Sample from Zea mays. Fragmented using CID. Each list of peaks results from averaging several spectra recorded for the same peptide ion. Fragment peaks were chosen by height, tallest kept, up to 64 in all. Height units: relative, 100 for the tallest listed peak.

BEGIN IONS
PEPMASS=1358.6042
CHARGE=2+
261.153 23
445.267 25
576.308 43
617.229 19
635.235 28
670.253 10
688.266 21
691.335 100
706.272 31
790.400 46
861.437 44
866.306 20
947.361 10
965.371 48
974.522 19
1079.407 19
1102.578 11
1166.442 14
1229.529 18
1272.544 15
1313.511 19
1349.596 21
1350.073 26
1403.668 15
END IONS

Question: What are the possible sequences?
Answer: TASC[Carbamidomethyl]GGTAC[Carbamidomethyl]VNSFGDEQLAVDMLANK - 0.99

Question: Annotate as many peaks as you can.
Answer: {"261.15": "y2", "445.27": "y4", "576.31": "y5", "617.23": "b7-H2O", "635.24": "b7", "688.27": "b8-H2O", "691.34": "y6", "706.27": "b8", "790.40": "y7", "861.44": "y8", "866.31": "b9", "947.36": "b10-H2O", "965.37": "b10", "974.52": "y9", "1079.41": "b11", "1102.58": "y10", "1166.44": "b12", "1272.54": "y24^2", "1313.51": "b13", "1349.60": "parent-H2O^2", "1350.07": "parent-NH3^2", "1403.67": "y13"}

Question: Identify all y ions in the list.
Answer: y2, y4, y5, y6, y7, y8, y9, y10, y13 and y24.